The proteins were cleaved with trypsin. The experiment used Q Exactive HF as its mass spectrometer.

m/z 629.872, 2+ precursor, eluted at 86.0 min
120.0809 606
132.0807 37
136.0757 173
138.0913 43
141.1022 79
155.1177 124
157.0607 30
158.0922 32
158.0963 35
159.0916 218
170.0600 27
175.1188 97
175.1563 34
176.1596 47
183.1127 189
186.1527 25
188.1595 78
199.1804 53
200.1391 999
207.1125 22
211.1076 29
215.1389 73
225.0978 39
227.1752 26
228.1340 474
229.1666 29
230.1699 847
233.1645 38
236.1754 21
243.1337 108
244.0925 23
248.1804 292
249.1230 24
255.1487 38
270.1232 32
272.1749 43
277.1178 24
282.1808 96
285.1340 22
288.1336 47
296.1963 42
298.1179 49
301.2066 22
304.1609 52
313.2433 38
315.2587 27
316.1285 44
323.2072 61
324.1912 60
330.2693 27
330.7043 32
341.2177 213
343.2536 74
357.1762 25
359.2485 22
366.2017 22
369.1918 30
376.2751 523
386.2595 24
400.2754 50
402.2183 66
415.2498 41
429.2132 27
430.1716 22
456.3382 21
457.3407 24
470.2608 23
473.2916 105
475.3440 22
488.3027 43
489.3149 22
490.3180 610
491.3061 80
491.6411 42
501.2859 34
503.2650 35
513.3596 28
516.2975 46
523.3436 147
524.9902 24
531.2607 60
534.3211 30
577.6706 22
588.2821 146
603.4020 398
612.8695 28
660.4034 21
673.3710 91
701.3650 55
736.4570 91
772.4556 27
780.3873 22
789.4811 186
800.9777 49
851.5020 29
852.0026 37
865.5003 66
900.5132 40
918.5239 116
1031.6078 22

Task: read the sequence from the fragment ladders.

Precursor m/z = 629.872, charge = 2+, neutral mass = 1257.729 Da.

y series, C-terminal end first, starting from the mass of water plus a proton (19.018):
y1 376.2751: +357.2573 = K(+229.16)
y2 490.3180: +114.0429 = N
y3 603.4020: +113.0840 = L/I
y4 789.4811: +186.0791 = W
y5 918.5239: +129.0428 = E
y6 1031.6078: +113.0839 = L/I
Final y -> MH+: 227.13 = a gap that fits A + R, or L/I + N, or Q + V (order open)

b series, N-terminal residue first, counted from a proton (1.007):
b2 228.1340: +227.1267 = a gap that fits A + R, or L/I + N, or Q + V (order open)
b3 341.2177: +113.0837 = L/I
b4 470.2608: +129.0431 = E

Reading, N- to C-terminus: [227.1267]LEWLNK[TMT6plex] (unresolved stretches are given as masses). Read L as L or I.

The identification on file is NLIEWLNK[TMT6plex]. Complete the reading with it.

227.1267: NL, 227.127 by calculation
Its calculated mass is 1257.728 Da, and the precursor gives 1257.729.

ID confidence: confident, 99%
Peak assignments:
y_1 376.28
y_2 490.32
y_3 603.40
y_4 789.48
y_5 918.52
y_6 1031.61
b_2 228.13
b_3 341.22
b_4 470.26
y_1-17 359.25
y_2-17 473.29
y_4-17 772.46
y_5-18 900.51
b_2-17 211.11
b_3-18 323.21
b_3-17 324.19
a_2 200.14
int LI-28 199.18
int IE-28 215.14
int LI 227.18
int IE 243.13
int EW-28 288.13
int EW-18 298.12
int EW 316.13
int IEW 429.21
imm(W) 159.09
tag ion 230.17